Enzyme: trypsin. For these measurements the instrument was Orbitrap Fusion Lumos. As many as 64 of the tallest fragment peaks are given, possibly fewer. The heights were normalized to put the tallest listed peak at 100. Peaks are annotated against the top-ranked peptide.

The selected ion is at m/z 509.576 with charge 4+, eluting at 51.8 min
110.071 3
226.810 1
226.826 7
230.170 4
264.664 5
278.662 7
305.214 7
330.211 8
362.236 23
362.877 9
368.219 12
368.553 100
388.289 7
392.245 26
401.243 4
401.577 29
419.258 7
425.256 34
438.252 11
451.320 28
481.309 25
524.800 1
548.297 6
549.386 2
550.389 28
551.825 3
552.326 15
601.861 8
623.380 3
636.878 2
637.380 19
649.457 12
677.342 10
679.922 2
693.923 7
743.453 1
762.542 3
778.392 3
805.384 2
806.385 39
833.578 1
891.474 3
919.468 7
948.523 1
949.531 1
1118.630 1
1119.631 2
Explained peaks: y1 +K[TMTpro] at 451.32, y2 +V at 550.39, y3 +V at 649.46, y4 +I at 762.54, y5 +A at 833.58, b1 +[TMTpro]-N at 419.26, b2^2 +H at 278.66, b3^3 +K[TMTpro] at 330.21, b4^2 +D at 552.33, b4^3 at 368.55, b5^2 +V at 601.86, b5^3 at 401.58, b6^2 +A at 637.38, b6^3 at 425.26, b7^2 +I at 693.92, b8^2 +V at 743.45, imm(H) at 110.07, whole tag at 305.21
Best hit: [TMTpro]-NHK[TMTpro]DVAIVVK[TMTpro] (0.99)
Chemical formula: C74[13C]21H162N18[15N]6O23 | Calculated monoisotopic mass: 2034.2771 Da | Explained intensity: 59% | Precursor neutral mass: 2034.275 Da | Residues whose order the peaks leave open: none